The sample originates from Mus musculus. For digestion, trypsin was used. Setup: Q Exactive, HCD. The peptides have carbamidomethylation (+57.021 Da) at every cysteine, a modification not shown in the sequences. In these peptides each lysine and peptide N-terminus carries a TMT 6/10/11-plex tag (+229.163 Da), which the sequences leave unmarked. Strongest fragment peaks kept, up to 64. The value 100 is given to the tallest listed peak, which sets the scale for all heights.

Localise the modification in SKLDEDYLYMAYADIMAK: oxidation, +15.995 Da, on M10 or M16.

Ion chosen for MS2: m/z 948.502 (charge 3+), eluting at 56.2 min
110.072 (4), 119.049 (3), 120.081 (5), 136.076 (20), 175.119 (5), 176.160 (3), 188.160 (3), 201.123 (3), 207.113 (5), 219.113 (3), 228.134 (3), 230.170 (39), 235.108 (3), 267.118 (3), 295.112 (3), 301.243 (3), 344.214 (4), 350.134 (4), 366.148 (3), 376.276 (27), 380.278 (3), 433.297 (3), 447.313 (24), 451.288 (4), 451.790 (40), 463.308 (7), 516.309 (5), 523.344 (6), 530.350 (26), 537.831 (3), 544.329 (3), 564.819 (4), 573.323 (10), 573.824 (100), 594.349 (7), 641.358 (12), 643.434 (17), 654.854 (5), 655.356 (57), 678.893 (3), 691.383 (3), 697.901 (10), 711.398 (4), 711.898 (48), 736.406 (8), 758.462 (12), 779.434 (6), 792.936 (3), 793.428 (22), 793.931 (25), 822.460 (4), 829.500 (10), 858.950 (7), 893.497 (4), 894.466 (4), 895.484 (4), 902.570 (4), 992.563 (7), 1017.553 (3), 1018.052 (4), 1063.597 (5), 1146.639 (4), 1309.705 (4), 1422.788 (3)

Ion evidence (y3 at 594.349, b10++ at 858.950 and b11++ at 894.466) fits M16, not M10. The site of modification is M16; the peptide is SKLDEDYLYMAYADIM[Oxidation]AK.

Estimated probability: 0.99
Ion assignments: y1 +K 376.276, y2 +A 447.313, y3 +M[Oxidation] 594.349, y5 +DI 822.460, y6 +A 893.497, b4 902.570, b4++ 451.790, b5++ +E 516.309, b6 +D 1146.639, b6++ 573.824, b7 +Y 1309.705, b7++ 655.356, b8 +L 1422.788, b8++ 711.898, b9++ +Y 793.428, b10++ +M 858.950, b11++ +A 894.466, y3-CH4SO 530.350, y4-CH4SO 643.434, y5-CH4SO 758.462, y6-CH4SO 829.500, y7-CH4SO 992.563, y8-CH4SO 1063.597, b6-H2O++ 564.819, internal-AY-CO 207.113, internal-AY 235.108, internal-YM-CO 267.118, internal-YM 295.112, internal-YAD 350.134, internal-YMA 366.148, immonium Y 136.076, cleaved tag 230.170, b9++ 13C 793.931